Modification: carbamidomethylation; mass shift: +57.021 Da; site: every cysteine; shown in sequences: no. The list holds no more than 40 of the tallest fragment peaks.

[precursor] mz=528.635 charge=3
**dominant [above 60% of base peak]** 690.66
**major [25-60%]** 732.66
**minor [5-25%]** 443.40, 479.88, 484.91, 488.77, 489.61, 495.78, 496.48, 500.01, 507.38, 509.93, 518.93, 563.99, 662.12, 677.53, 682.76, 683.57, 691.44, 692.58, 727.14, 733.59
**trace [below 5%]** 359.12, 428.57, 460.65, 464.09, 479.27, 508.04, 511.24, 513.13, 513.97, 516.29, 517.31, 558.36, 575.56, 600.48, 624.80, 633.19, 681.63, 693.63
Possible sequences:
#1 GM(ox)GPVQIKQAQAKVL [very strong, 99%]
Monoisotopic mass: 1582.8865 Da
Observed mass: 1582.883 Da
Assigned peaks: 443.40 y8++, 558.36 y5, 563.99 y10++, 662.12 y12++, 677.53 b13++, 690.66 y13++, 727.14 b14++

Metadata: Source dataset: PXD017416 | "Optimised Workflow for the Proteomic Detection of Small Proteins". Sample organism: Bacillus subtilis subsp. subtilis str. 168. Experimental condition: strain: 168 trp+; material: cells (intracellular proteins); extract: Arg-C digest; method: LTQ Orbitrap Elite, CID. Fragmentation method: CID. The fragment scans are low resolution (about ±0.5 m/z).